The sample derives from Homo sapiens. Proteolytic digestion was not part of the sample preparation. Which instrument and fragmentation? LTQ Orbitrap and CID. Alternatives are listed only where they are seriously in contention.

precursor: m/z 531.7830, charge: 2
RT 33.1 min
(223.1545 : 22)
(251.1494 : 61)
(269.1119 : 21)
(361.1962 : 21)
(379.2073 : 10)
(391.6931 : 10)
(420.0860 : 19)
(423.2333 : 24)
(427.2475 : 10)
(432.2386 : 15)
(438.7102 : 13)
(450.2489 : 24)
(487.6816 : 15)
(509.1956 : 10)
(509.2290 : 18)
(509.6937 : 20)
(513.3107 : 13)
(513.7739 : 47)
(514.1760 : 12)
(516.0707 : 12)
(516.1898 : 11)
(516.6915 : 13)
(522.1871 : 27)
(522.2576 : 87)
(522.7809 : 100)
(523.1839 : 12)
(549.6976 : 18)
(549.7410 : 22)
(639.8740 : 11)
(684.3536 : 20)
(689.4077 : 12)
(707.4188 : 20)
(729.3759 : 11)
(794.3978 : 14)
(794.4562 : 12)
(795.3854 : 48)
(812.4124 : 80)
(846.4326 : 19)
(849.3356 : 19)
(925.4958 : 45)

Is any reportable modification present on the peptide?
Modifications to report: none.

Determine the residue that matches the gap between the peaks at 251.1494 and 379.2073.
It works out to 128.0579, which fits glutamine (Q) (residue mass 128.0586).

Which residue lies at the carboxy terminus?
Tyrosine, symbol Y.

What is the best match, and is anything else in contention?
* HLQKSLSSY - 99%

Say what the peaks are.
p-H2O++ 522.7809, y7 812.4124, b2 251.1494, y7-NH3 795.3854, y8 925.4958, a2 223.1545, y2 269.1119, b3-H2O 361.1962, b6 707.4188, y6 684.3536, b8-H2O++ 432.2386, y7-H2O 794.3978, b6-H2O 689.4077, b7 794.4562, b3 379.2073

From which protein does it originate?
Unconventional myosin-Id (MYO1D, O94832), residues 220 to 228.